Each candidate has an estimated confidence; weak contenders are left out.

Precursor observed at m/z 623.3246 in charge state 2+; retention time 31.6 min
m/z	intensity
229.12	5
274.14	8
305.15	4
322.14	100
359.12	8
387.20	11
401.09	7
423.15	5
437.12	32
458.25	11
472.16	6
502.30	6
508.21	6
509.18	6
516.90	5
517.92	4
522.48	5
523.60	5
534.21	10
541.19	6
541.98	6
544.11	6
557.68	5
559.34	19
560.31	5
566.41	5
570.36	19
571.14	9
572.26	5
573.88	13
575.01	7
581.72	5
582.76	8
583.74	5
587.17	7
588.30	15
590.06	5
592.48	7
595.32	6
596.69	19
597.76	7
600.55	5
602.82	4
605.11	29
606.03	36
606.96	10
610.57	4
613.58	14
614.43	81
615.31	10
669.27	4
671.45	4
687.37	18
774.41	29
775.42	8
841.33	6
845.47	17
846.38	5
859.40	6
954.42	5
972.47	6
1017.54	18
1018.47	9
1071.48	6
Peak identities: y2 +VR = 274.14, y3 +I = 387.20, y4 +A = 458.25, y5 +T = 559.34, y6 +Q = 687.37, y7 +S = 774.41, y8 +A = 845.47, y10 +GD = 1017.54, b2 +ID = 229.12, b4 +GD = 401.09, b5 +A = 472.16, b9 = 859.40, b10 +I = 972.47, b11 +V = 1071.48, b6-H2O = 541.19, b7-H2O = 669.27, b9-H2O = 841.33, b10-H2O = 954.42, precursor-H2O^2 = 614.43, y5+i = 560.31, y7+i = 775.42, y8+i = 846.38, y10+i = 1018.47
First choice: IDGDASQTAIVR 0.50 / IDGDASQTALVR 0.50
The I/L forms fit the peaks equally well.
Precursor neutral mass: 1244.635 Da

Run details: The digest was prepared with trypsin. Fragmentation: CID. Fragments were measured at unit resolution, so match them within 0.5 m/z.